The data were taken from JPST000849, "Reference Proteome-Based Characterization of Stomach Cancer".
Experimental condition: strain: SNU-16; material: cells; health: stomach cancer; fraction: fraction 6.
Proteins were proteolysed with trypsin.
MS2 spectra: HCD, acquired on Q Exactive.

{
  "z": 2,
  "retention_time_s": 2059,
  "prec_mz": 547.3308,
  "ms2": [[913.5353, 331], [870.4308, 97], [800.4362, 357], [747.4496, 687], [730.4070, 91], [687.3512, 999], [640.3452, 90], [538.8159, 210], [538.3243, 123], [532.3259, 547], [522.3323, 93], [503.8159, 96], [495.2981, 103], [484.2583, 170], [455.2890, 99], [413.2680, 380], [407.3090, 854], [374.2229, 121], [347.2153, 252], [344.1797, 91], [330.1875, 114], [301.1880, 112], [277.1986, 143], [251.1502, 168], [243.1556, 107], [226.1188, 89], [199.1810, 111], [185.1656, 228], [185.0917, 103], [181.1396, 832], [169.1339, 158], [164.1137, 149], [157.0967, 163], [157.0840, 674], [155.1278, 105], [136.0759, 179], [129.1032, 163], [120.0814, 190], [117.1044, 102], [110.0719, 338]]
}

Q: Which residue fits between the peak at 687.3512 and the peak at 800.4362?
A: They sit 113.0850 apart, and that matches leucine or isoleucine (L/I) (residue mass 113.0841).

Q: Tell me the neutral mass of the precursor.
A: Neutral mass = 2 × (m/z − 1.00728) = 1092.647 Da.

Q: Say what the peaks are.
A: 157.0967 is a2, 164.1137 is y1-NH3, 181.1396 is y1, 185.0917 is b2, 226.1188 is int PQ, 277.1986 is y2-NH3, 330.1875 is b3-NH3, 344.1797 is b6(2+), 347.2153 is b3, 374.2229 is y6(2+), 407.3090 is y3, 455.2890 is y7(2+), 495.2981 is y8-NH3(2+), 503.8159 is y8(2+), 522.3323 is y4, 538.3243 is p-H2O(2+), 538.8159 is p-NH3(2+), 687.3512 is b6, 730.4070 is y6-NH3, 747.4496 is y6, 800.4362 is b7, 913.5353 is b8

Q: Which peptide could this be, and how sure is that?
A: SPR(+6.02)PQDLIR(+6.02) (confident)